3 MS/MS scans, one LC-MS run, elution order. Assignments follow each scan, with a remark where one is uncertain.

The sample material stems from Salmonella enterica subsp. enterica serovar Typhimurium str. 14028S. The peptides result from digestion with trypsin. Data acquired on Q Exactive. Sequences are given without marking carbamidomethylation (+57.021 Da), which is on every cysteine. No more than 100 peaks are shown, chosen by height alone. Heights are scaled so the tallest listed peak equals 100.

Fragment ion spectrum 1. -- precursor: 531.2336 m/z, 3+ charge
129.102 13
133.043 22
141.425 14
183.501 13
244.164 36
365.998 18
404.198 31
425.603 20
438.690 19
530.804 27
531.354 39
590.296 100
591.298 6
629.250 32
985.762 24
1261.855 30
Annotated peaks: 590.30 = y5, 244.16 = y2, 629.25 = b5, 404.20 = y3, 133.04 = a1, 129.10 = y1-18, 591.30 = y5 13C
Best hit: CHSIMNCVSVCPK
Confidence: highly likely, 90%
Runners-up: none in contention
Calculated monoisotopic mass: 1590.6775 Da; Bonds covered: 4 of 12; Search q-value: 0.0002

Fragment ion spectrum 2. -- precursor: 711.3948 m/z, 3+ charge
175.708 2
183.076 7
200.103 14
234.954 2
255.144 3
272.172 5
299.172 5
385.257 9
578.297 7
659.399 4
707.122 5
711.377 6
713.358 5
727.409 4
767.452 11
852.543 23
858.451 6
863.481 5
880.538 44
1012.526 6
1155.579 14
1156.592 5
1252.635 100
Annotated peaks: 1252.64 = y11, 880.54 = b10, 852.54 = a10, 1155.58 = y10, 767.45 = b9, 385.26 = y3, 578.30 = y10^2, 858.45 = y7, 1156.59 = y10 13C, 272.17 = y2, 727.41 = y6, 255.14 = y2-17
Best hit: AGGRVVAVGLPPEAMNLDIPR
Confidence: highly likely, 90%
Runners-up: none in contention
Calculated monoisotopic mass: 2131.1572 Da; Bonds covered: 7 of 20; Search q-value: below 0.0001

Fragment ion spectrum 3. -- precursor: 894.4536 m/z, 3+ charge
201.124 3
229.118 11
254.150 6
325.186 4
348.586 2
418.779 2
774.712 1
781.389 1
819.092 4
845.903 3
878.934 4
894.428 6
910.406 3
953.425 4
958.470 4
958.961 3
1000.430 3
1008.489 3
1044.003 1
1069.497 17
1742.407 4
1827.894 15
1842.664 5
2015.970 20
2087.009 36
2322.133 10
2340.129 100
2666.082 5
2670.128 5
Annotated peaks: 2340.13 = y23, 2087.01 = y20, 2015.97 = y19, 1827.89 = y17, 229.12 = b2, 2322.13 = y23-18, 254.15 = internal PGV, 325.19 = internal PGVA, 878.93 = y16^2, 201.12 = a2, 1008.49 = y19^2, 1044.00 = y20^2
Best hit: VEIPGVATSASPSAEVGRFFETQSSK
Confidence: about even, 60%
Runners-up: none in contention